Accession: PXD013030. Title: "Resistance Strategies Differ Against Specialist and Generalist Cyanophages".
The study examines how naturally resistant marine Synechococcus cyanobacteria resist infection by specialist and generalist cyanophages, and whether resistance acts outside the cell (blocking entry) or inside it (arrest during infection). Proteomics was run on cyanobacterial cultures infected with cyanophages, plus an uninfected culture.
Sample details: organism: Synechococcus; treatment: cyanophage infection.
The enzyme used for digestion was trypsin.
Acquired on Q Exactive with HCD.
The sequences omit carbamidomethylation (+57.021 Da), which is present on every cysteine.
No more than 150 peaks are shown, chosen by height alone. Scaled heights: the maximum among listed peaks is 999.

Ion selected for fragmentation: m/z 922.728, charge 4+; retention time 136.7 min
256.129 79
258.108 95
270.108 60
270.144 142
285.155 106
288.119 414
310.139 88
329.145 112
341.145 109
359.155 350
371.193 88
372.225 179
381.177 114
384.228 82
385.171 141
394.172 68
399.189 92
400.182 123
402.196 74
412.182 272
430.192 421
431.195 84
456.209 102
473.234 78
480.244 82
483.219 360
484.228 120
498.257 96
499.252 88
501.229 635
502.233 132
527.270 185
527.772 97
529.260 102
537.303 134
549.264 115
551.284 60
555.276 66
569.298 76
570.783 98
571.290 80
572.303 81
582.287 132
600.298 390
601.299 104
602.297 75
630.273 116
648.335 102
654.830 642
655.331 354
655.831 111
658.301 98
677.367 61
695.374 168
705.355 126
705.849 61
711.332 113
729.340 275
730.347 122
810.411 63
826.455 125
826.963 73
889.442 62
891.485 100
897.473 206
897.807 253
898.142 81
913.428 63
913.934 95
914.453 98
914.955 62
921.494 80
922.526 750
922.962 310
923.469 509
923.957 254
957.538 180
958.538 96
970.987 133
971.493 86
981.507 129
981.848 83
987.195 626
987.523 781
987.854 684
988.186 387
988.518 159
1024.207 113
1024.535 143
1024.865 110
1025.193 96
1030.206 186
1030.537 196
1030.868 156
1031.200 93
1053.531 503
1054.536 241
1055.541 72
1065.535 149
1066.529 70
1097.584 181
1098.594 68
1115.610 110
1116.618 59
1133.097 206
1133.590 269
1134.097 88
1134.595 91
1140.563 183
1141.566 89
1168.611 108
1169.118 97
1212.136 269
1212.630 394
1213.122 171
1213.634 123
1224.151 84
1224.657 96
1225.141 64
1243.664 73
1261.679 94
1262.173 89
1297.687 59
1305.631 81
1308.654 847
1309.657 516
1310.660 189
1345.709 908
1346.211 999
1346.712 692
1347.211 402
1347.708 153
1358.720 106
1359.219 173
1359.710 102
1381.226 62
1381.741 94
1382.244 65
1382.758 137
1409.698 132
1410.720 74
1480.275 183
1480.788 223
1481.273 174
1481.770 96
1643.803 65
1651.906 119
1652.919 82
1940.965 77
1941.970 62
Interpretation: TDAAAAVEPTAPAVSAPVKPTVSFTPASPSSSSHVKPQ (high, 99%)
PTMs: none
Formula: C162H259N43O55
Explained intensity: 71%
Cleavages seen: 20 of 37
Precursor neutral mass: 3686.883 Da
Specificity: one end was not made by the enzyme
Order not shown by the fragments: T1-A3, P9-T10, P12-A13, P17-K19, P20-V22, S23-F24, P26-A27, P29-S32, S33-V35, K36-Q38
Peak labels: 1346.211 [y_27^2 iso1] | 1345.709 [y_27^2] | 1308.654 [y_13] | 987.523 [y_30^3 iso1] | 1346.712 [y_27^2 iso2] | 987.854 [y_30^3 iso2] | 654.830 [y_13^2] | 501.229 [b_6] | 987.195 [y_30^3] | 1309.657 [y_13 iso1] | 1053.531 [y_10] | 430.192 [b_5] | 288.119 [b_3] | 1347.211 [y_27^2 iso3] | 1212.630 [y_24^2 iso1] | 600.298 [b_7] | 988.186 [y_30^3 iso3] | 483.219 [b_6-18] | 655.331 [y_13^2 iso1] | 359.155 [b_4] | 729.340 [b_8] | 412.182 [b_5-18] | 1212.136 [y_24^2] | 1133.590 [y_22^2 iso1] | 897.807 [y_27^3 iso1] | 1054.536 [y_10 iso1] | 1480.788 [y_30^2 iso1] | 897.473 [y_27^3] | 1133.097 [y_22^2] | 1030.537 [y_31^3 iso1] | 1310.660 [y_13 iso2] | 1030.206 [y_31^3] | 527.270 [y_10^2] | 1480.275 [y_30^2] | 1140.563 [y_11] | 372.225 [y_3] | 1213.122 [y_24^2 iso2] | 695.374 [y_6] | 1030.868 [y_31^3 iso2] | 270.144 [internal PTA] | 537.303 [internal PTAPAV] | 970.987 [y_19^2] | 502.233 [b_6 iso1] | 582.287 [b_7-18] | 1409.698 [y_14] | 705.355 [y_14^2] | 1213.634 [y_24^2 iso3] | 730.347 [b_8 iso1] | 711.332 [b_8-18] | 329.145 [internal DAAA] | 655.831 [y_13^2 iso2] | 341.145 [b_4-18] | 1168.611 [y_23^2] | 285.155 [internal AAAA] | 601.299 [b_7 iso1] | 570.783 [y_11^2] | 527.772 [y_10^2 iso1] | 1169.118 [y_23^2 iso1] | 258.108 [internal DAA] | 1261.679 [y_25^2] | 1031.200 [y_31^3 iso3] | 399.189 [internal EPTA] | 1134.595 [y_22^2 iso3] | 1262.173 [y_25^2 iso1] | 1141.566 [y_11 iso1] | 1134.097 [y_22^2 iso2] | 371.193 [internal AAVE] | 971.493 [y_19^2 iso1] | 431.195 [b_5 iso1] | 572.303 [a_7] | 898.142 [y_27^3 iso2] | 571.290 [y_11^2 iso1] | 256.129 [internal SAP] | 473.234 [a_6] | 1940.965 [y_19] | 602.297 [b_7 iso2] | 402.196 [a_5] | 1055.541 [y_10 iso2] | 1643.803 [y_16] | 1381.226 [y_28^2] | 1941.970 [y_19 iso1] | 677.367 [y_6-18] | 270.108 [b_3-18]